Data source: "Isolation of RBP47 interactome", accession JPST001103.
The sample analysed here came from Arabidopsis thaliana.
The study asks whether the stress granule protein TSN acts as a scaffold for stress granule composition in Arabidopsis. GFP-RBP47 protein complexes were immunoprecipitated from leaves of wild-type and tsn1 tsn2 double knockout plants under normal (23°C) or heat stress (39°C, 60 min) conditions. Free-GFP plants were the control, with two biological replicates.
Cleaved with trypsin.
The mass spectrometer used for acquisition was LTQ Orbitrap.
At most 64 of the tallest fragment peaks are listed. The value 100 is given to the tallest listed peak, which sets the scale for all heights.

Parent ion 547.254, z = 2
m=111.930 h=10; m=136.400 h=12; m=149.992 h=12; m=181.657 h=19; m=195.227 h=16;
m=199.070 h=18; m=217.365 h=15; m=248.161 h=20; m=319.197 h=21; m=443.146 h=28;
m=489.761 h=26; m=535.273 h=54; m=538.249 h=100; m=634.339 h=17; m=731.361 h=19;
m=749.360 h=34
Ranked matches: {"QSEDVTDATK": "confident"}
Theoretical neutral mass: 1092.4935 Da; Explained intensity: 74%; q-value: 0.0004; Neutral mass: 1092.493 Da; Residues whose order the peaks leave open: Q1-E3, T6-D7, T9-K10
Ions assigned:
| m/z | ion |
|---|---|
| 199.070 | b(2)-17 |
| 248.161 | y(2) |
| 319.197 | y(3) |
| 443.146 | b(4)-17 |
| 535.273 | y(5) |
| 538.249 | precursor-18^2 |
| 634.339 | y(6) |
| 731.361 | y(7)-18 |
| 749.360 | y(7) |